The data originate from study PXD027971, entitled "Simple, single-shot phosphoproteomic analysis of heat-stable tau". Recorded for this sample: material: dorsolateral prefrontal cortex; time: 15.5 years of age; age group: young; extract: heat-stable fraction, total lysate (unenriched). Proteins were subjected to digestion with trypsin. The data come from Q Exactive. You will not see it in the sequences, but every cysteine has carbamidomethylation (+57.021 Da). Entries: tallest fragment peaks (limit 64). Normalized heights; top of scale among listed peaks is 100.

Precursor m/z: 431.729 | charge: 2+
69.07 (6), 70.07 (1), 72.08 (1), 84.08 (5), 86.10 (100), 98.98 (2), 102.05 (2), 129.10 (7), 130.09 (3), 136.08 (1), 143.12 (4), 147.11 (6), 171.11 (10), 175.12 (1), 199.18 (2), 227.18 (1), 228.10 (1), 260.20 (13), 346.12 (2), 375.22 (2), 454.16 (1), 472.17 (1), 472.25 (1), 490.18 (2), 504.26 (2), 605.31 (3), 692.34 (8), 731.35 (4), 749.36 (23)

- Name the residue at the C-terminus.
  It is lysine (K).

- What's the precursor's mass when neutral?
  Neutral mass = 2 × (m/z − 1.00728) = 861.443 Da.

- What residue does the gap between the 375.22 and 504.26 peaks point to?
  Gap of 129.04 observed, consistent with residue mass 129.04 for glutamate (E).

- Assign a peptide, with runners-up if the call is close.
  1) IGSTEN(deam)LK (prob. 99%)

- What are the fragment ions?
  - 147.11: y1
- 260.20: y2
- 375.22: y3
- 504.26: y4
- 605.31: y5
- 692.34: y6
- 749.36: y7
- 171.11: b2
- 129.10: y1-18
- 130.09: y1-17
- 731.35: y7-18
- 143.12: a2
- 346.12: int(TEN(deam))
- 84.08: imm(K-17)
- 86.10: imm(L/I)
- 102.05: imm(E)